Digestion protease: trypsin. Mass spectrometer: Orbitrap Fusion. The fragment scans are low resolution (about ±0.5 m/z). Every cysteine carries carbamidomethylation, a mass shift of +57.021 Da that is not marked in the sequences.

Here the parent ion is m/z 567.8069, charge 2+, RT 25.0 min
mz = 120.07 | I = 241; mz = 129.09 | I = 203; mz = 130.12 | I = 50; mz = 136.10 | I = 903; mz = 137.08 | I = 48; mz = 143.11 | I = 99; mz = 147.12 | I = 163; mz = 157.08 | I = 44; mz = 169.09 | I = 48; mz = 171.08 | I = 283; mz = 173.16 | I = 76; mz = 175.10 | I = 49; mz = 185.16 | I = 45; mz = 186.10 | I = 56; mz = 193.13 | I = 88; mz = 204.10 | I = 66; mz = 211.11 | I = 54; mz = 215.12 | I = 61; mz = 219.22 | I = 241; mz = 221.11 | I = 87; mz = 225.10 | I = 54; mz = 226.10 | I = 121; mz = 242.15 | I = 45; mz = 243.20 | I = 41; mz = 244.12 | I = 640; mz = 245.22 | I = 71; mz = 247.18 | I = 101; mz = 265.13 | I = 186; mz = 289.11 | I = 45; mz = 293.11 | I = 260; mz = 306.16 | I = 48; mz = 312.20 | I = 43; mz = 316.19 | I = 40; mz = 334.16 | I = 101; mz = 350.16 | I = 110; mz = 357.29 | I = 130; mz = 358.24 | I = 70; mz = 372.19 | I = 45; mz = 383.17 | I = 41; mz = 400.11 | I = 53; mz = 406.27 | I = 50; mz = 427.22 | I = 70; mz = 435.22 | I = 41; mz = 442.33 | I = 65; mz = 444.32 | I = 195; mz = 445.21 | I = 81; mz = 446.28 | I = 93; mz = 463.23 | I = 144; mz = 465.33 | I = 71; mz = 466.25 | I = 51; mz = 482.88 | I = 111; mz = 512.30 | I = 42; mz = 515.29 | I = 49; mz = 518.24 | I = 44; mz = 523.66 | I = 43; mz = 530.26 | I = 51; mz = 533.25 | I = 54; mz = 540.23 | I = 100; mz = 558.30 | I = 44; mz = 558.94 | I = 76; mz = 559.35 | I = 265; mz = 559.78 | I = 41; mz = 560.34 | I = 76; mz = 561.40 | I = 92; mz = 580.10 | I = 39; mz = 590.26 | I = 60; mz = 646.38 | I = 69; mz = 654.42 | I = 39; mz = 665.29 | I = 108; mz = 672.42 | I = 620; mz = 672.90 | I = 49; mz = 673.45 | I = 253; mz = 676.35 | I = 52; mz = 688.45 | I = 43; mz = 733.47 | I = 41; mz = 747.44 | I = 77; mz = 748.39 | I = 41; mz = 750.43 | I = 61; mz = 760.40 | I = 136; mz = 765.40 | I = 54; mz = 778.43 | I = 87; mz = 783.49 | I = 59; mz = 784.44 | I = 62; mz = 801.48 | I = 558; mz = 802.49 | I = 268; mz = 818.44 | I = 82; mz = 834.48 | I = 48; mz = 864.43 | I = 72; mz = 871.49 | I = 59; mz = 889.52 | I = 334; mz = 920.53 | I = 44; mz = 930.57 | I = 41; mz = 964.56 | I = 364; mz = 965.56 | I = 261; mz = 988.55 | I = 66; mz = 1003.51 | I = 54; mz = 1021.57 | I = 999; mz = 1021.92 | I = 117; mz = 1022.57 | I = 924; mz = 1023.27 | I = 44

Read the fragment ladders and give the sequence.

The neutral mass of the precursor (m/z 567.8069, 2+) is 1133.599 Da.

y ions, from the C-terminus, starting at water plus a proton (19.018):
y1 147.12: +128.10 = K/Q
y2 244.12: +97.00 = P
y3 357.29: +113.17 = L/I
y4 444.32: +87.03 = S
y5 559.35: +115.03 = D
y6 672.42: +113.07 = L/I
y7 801.48: +129.06 = E
y8 964.56: +163.08 = Y
y9 1021.57: +57.01 = G
Gap between the last y ion and the whole peptide (MH+): 113.04 = L/I

b series, read from the N-terminus, starting from a proton (1.007):
b2 171.08: +170.07 = tentatively A + V, or G + L/I, order unknown
b3 334.16: +163.08 = Y
b4 463.23: +129.07 = E
b ion 778.43: +315.20 = tentatively E + W, order unknown
b ion 988.55: +210.12 = tentatively L/I + P, order unknown
Between the last b ion and the whole peptide (MH+ - H2O): 128.05 = K/Q

The peptide matched here is IGYEIDSLPK; its mass is calculated as 1133.597 Da. Note that the steps do not separate L from I or K from Q.

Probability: 0.99
Assigned peaks: y1-H2O at 129.09, imm(Y) at 136.10, a2 at 143.11, y1 at 147.12, b2 at 171.08, y2-H2O at 226.10, y2 at 244.12, a3 at 306.16, b3-H2O at 316.19, b3 at 334.16, y3 at 357.29, a4 at 435.22, y4 at 444.32, b4 at 463.23, y8²⁺ at 482.88, b5-H2O at 558.30, y5 at 559.35, y6-H2O at 654.42, y6 at 672.42, a7 at 750.43, b7-H2O at 760.40, b7 at 778.43, y7-H2O at 783.49, y7-NH3 at 784.44, y7 at 801.48, y7 13C at 802.49, y8 at 964.56, y8 13C at 965.56, b9 at 988.55, y9-H2O at 1003.51, y9 at 1021.57